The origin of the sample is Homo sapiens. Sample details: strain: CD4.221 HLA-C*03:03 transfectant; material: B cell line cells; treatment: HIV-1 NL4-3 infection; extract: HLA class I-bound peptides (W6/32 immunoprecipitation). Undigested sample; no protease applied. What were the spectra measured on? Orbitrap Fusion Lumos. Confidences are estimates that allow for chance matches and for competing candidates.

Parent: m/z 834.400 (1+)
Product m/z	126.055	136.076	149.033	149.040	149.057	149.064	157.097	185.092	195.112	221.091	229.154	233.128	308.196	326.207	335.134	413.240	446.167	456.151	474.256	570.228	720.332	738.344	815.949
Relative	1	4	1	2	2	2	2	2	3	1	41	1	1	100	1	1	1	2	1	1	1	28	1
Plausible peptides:
- YGNSSPPL | near certain
Explained intensity: 77%
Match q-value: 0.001
Taxon: Homo sapiens
Order not fixed by the main ion series: Y1-G2, P7-L8
Marked peaks: 326.207 -> y3; 229.154 -> y2; 136.076 -> imm Y; 195.112 -> int. PP; 185.092 -> int. SP; 157.097 -> int. SP-CO; 221.091 -> b2; 413.240 -> y4; 335.134 -> b3; 308.196 -> y3-H2O